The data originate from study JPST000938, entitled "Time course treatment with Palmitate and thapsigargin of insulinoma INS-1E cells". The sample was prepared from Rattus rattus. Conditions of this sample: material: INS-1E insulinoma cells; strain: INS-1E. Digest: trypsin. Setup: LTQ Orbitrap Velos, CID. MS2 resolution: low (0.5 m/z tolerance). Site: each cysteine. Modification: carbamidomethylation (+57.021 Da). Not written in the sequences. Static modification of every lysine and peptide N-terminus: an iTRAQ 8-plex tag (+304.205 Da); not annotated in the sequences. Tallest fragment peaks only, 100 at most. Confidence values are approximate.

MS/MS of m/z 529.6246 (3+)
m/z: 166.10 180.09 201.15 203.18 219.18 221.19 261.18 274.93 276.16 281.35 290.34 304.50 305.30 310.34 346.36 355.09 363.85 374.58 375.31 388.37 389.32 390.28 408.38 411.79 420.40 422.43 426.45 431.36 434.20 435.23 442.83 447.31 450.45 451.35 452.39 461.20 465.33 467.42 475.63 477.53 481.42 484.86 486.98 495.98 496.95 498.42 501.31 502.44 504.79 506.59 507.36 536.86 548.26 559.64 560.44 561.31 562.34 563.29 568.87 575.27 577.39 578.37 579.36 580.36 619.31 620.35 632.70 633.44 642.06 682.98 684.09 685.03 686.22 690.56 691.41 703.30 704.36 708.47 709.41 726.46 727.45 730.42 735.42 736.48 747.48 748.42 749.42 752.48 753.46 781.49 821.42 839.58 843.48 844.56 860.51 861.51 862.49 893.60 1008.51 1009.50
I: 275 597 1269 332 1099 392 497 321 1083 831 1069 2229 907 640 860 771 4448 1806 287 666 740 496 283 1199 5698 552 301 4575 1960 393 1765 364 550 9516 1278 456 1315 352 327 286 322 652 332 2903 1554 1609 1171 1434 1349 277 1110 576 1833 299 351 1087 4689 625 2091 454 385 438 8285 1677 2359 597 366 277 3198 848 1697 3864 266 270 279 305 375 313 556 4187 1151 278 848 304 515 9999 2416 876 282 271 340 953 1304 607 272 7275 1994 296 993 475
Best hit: ENAELM[Oxidation]QK (99%)
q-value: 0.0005; Stretches of unproven order: none
Peak identities:
451.35	y1
579.36	y2
290.34	y2^2+
726.46	y3
363.85	y3^2+
839.58	y4
420.40	y4^2+
484.86	y5^2+
577.39	y7^2+
434.20	b1
548.26	b2
619.31	b3
748.42	b4
374.58	b4^2+
861.51	b5
431.36	b5^2+
1008.51	b6
504.79	b6^2+
562.34	y2-NH3
709.41	y3-NH3
730.42	b4-H2O
843.48	b5-H2O
495.98	b6-H2O^2+
435.23	b1 M+1
452.39	y1 M+1
563.29	y2-NH3 M+1
580.36	y2 M+1
620.35	b3 M+1
727.45	y3 M+1
749.42	b4 M+1
844.56	b5-H2O M+1
862.49	b5 M+1
1009.50	b6 M+1